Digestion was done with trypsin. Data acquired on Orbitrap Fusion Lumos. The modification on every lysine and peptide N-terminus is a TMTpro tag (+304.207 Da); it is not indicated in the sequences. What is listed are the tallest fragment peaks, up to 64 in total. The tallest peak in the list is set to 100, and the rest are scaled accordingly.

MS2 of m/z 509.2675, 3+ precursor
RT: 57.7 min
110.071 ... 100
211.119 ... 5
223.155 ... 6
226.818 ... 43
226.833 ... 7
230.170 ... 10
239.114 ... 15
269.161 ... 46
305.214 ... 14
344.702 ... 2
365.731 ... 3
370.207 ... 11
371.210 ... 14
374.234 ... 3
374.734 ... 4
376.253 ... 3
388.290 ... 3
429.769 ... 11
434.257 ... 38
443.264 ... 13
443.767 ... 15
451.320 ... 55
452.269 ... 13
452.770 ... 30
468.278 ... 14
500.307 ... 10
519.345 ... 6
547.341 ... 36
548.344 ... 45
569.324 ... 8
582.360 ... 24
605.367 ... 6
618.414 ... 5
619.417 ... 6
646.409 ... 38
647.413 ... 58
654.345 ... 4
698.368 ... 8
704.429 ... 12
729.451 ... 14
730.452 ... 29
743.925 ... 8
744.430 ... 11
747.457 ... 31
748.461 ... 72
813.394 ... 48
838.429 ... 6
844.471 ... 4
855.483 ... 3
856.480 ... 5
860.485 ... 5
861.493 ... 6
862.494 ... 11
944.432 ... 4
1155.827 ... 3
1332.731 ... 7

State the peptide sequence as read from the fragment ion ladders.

The precursor ion (m/z 509.2675, charge 3+) has a neutral mass of 1524.781 Da.

b ladder (N-terminus first), start = proton (1.007):
b1 468.278: +467.271 = Y with the terminal +304.21
b2 569.324: +101.046 = T
b3 698.368: +129.044 = E
b4 813.394: +115.026 = D
b5 944.432: +131.038 = M
From the final b ion to the whole peptide (MH+ minus water): 563.35 = perhaps K(+304.21) + M (order unknown)

Sequence with mass gaps: YTEDM<gap 563.35>.

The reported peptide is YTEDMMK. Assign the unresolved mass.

MK[+304.2071] accounts for the 563.35 gap (calc. 563.343).
Its calculated mass is 1524.781 Da, and the precursor gives 1524.781.

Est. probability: 98%
Ion assignments:
451.320	y1
813.394	b4
582.360	y2
468.278	b1
305.214	whole tag
698.368	b3
569.324	b2
944.432	b5